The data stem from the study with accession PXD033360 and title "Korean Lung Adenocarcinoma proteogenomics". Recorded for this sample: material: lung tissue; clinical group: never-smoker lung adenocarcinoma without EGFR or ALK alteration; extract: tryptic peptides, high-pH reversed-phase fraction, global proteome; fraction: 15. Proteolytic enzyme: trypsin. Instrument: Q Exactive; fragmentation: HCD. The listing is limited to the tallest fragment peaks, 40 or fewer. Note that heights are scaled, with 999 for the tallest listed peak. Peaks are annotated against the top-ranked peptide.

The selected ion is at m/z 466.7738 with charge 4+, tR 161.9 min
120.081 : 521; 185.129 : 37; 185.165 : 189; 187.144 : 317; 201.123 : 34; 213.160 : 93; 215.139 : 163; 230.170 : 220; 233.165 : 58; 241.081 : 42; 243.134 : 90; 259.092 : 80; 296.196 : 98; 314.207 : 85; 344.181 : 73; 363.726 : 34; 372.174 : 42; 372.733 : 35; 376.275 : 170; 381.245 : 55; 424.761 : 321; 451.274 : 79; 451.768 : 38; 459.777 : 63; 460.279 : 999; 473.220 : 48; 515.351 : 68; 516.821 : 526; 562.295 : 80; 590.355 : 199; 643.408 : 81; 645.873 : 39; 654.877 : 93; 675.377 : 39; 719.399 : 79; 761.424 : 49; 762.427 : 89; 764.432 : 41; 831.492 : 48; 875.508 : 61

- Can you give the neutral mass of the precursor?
  With 1.00728 as the proton mass, (m/z − 1.00728) × 4 = 1863.066 Da.

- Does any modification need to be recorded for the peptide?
  Yes. The peptide carries the following: a TMT 6/10/11-plex tag on K14.

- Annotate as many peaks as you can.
  y1 +K[+229.1629] = 376.275, y4++ +TQR = 381.245, y5++ +S = 424.761, y6++ +A = 460.279, y7++ +L = 516.821, y8++ +F = 590.355, y9++ +E = 654.877, y10++ +E = 719.399, b2 +LV = 213.160, b3 +T = 314.207, y2-NH3 = 515.351, y3-NH3 = 643.408, y4-NH3++ = 372.733, y5-NH3 = 831.492, y6-H2O++ = 451.274, y6-NH3++ = 451.768, y9-H2O++ = 645.873, b3-H2O = 296.196, a2 = 185.165, internal LA = 185.129, internal TL-CO = 187.144, internal VT = 201.123, internal TL = 215.139, internal EE-H2O = 241.081, internal LE = 243.134, internal EE = 259.092, internal TLE = 344.181, internal LEE = 372.174, internal TLEE = 473.220, imm(F) = 120.081, cleaved tag = 230.170

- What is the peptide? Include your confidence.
  1. LVTLEEFLASTQRK[+229.1629]	99%

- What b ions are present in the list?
  b2 and b3.